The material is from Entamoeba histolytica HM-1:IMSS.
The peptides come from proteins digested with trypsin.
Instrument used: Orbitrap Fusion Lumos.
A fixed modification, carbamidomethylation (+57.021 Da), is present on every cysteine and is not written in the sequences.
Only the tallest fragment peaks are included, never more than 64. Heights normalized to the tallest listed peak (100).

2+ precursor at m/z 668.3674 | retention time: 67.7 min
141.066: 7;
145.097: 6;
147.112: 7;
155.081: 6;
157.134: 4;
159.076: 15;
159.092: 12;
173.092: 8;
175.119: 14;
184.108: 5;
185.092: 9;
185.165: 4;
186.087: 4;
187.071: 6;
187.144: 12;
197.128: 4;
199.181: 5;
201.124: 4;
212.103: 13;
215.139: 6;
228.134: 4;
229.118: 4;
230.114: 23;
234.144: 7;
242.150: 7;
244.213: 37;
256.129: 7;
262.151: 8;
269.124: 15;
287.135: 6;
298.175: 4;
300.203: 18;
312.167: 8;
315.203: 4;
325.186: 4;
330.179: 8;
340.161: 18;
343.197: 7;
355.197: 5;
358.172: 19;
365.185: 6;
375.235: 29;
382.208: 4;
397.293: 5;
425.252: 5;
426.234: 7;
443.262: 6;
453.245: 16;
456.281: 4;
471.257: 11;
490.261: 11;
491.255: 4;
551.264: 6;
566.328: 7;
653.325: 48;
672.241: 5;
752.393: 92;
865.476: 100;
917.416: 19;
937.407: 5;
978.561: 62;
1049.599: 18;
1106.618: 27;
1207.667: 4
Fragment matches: 175.119 y1+ +R, 262.151 y2+ +S, 375.235 y3+ +I, 490.261 y4+ +D, 653.325 y5+ +Y, 752.393 y6+ +V, 865.476 y7+ +L, 978.561 y8+ +L, 1049.599 y9+ +A, 1106.618 y10+ +G, 1207.667 y11+ +T, 230.114 b3+ +GAT, 287.135 b4+ +G, 358.172 b5+ +A, 471.257 b6+ +L, 212.103 b3-H2O+, 269.124 b4-H2O+, 340.161 b5-H2O+, 453.245 b6-H2O+, 566.328 b7-H2O+, 330.179 a5+, 443.262 a6+, 141.066 int. TG-H2O, 145.097 int. AT-CO, 155.081 int. AT-H2O, 159.076 int. TG, 173.092 int. AT, 201.124 int. IS, 229.118 int. DI, 242.150 int. GAL, 343.197 int. TGAL
Suggested sequence: GATGALLVYDISR
Match confidence: very high, 99%
Not ruled out: none found
Mods: none
Formula: C59H98N16O19
Mass error: +0.6 ppm
Organism: Entamoeba histolytica
Order taken from the database: G1-A2